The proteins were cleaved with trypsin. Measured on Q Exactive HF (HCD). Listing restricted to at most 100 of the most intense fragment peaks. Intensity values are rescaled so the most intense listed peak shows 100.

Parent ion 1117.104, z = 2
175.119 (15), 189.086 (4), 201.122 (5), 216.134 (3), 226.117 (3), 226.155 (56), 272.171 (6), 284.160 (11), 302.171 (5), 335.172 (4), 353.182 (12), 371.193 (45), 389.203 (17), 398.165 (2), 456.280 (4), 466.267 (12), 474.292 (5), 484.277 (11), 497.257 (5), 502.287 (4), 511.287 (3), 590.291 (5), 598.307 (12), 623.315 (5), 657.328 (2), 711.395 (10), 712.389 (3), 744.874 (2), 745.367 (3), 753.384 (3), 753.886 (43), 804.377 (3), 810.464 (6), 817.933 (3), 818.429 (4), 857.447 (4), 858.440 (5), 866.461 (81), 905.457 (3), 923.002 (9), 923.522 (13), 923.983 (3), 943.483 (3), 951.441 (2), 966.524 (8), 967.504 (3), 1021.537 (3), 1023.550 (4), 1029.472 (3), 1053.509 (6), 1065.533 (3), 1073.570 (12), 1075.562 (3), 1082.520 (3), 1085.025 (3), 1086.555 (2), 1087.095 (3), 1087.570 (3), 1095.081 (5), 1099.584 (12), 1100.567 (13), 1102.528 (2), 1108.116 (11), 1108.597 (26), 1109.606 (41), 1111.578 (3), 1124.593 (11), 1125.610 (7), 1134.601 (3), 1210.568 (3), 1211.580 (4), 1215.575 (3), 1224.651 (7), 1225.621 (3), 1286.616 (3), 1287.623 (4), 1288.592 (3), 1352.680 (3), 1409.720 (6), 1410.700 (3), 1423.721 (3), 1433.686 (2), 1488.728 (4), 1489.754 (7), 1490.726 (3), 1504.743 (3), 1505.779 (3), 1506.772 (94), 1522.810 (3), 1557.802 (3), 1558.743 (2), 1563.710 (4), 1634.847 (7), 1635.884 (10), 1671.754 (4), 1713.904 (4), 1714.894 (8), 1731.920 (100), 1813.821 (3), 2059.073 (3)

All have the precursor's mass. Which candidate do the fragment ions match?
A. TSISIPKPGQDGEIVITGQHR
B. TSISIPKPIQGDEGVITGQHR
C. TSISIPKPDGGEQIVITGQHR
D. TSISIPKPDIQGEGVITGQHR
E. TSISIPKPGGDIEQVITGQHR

Chosen: A (TSISIPKPGQDGEIVITGQHR).

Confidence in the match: very strong
Peak assignments:
| m/z | ion |
|---|---|
| 175.12 | y1 |
| 497.26 | y4 |
| 598.31 | y5 |
| 711.40 | y6 |
| 810.46 | y7 |
| 1109.61 | y10 |
| 1224.65 | y11 |
| 1352.68 | y12 |
| 1409.72 | y13 |
| 1506.77 | y14 |
| 753.89 | y14²⁺ |
| 1634.85 | y15 |
| 817.93 | y15²⁺ |
| 1731.92 | y16 |
| 866.46 | y16²⁺ |
| 923.00 | y17²⁺ |
| 966.52 | y18²⁺ |
| 189.09 | b2 |
| 302.17 | b3 |
| 389.20 | b4 |
| 502.29 | b5 |
| 1124.59 | b11 |
| 1423.72 | b14 |
| 712.39 | b14²⁺ |
| 1522.81 | b15 |
| 1635.88 | b16 |
| 2059.07 | b20 |
| 1488.73 | y14-H2O |
| 1489.75 | y14-NH3 |
| 744.87 | y14-H2O²⁺ |
| 745.37 | y14-NH3²⁺ |
| 1713.90 | y16-H2O |
| 1714.89 | y16-NH3 |
| 857.45 | y16-H2O²⁺ |
| 284.16 | b3-H2O |
| 371.19 | b4-H2O |
| 484.28 | b5-H2O |
| 1505.78 | b15-NH3 |
| 753.38 | b15-NH3²⁺ |
| 1021.54 | b20-NH3²⁺ |
| 474.29 | a5 |
| 1108.60 | prec-NH3²⁺ |
| 201.12 | int(SI) |
| 226.16 | int(PK) |
| 398.17 | int(PGQD) |
| 623.32 | int(PKPGQD) |
| 818.43 | y15²⁺ 13C |